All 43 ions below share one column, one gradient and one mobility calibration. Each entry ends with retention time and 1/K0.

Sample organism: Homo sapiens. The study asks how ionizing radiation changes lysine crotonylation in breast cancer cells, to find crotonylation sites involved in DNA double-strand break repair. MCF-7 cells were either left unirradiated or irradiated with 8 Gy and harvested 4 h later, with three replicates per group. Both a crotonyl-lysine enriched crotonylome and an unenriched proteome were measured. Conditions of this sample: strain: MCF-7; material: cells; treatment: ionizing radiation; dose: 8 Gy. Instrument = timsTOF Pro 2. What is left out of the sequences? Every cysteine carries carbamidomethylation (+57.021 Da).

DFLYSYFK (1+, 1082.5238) RT 57.7 min; 1/K0 = 1.281
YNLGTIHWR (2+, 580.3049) RT 30.3 min; 1/K0 = 0.939
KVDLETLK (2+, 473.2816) RT 11.9 min; 1/K0 = 0.854
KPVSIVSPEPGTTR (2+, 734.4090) RT 11.8 min; 1/K0 = 1.014
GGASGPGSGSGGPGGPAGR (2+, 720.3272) RT 4.8 min; 1/K0 = 0.966
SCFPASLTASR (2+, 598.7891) RT 25.5 min; 1/K0 = 0.903
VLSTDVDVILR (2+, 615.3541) RT 49.5 min; 1/K0 = 0.939
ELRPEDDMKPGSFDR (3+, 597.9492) RT 18.8 min; 1/K0 = 0.861
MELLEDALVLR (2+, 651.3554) RT 68.6 min; 1/K0 = 0.954
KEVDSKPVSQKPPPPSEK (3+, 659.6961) RT 4.0 min; 1/K0 = 0.844
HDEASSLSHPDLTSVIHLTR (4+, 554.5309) RT 41.9 min; 1/K0 = 0.888
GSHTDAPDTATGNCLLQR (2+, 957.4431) RT 15.7 min; 1/K0 = 1.113
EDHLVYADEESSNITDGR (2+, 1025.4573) RT 24.4 min; 1/K0 = 1.176
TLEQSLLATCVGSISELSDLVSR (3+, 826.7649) RT 84.0 min; 1/K0 = 0.982
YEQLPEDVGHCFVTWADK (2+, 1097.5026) RT 54.6 min; 1/K0 = 1.210
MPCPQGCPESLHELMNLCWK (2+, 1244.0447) RT 61.9 min; 1/K0 = 1.289
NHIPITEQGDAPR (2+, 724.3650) RT 9.0 min; 1/K0 = 0.968
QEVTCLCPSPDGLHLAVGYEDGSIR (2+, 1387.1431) RT 55.6 min; 1/K0 = 1.341
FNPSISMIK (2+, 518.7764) RT 35.0 min; 1/K0 = 0.869
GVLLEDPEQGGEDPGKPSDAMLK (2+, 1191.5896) RT 39.6 min; 1/K0 = 1.275
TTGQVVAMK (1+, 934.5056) RT 7.1 min; 1/K0 = 1.185
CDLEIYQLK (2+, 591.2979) RT 38.0 min; 1/K0 = 0.917
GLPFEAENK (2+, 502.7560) RT 21.4 min; 1/K0 = 0.816
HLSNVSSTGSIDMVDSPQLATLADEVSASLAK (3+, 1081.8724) RT 80.2 min; 1/K0 = 1.101
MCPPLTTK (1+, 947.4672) RT 7.2 min; 1/K0 = 1.193
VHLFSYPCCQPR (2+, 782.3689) RT 25.6 min; 1/K0 = 1.060
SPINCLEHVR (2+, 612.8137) RT 16.7 min; 1/K0 = 0.944
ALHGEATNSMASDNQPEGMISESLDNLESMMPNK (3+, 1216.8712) RT 78.0 min; 1/K0 = 1.107
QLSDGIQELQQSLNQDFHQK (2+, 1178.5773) RT 61.0 min; 1/K0 = 1.319
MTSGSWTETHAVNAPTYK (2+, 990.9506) RT 22.2 min; 1/K0 = 1.200
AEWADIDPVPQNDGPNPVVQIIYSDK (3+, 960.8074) RT 78.8 min; 1/K0 = 1.019
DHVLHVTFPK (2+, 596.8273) RT 21.3 min; 1/K0 = 0.955
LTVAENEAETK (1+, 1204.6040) RT 8.3 min; 1/K0 = 1.193
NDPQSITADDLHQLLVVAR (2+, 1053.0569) RT 63.6 min; 1/K0 = 1.247
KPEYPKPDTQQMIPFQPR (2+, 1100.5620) RT 32.8 min; 1/K0 = 1.229
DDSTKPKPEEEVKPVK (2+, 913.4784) RT 5.7 min; 1/K0 = 1.100
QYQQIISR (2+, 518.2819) RT 11.0 min; 1/K0 = 0.878
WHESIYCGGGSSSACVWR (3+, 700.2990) RT 31.3 min; 1/K0 = 0.869
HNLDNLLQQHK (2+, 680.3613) RT 11.0 min; 1/K0 = 0.971
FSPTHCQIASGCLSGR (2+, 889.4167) RT 17.2 min; 1/K0 = 1.110
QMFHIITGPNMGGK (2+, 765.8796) RT 34.3 min; 1/K0 = 1.060
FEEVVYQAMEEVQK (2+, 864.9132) RT 55.7 min; 1/K0 = 1.104
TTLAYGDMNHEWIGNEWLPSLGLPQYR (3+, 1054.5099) RT 79.4 min; 1/K0 = 1.056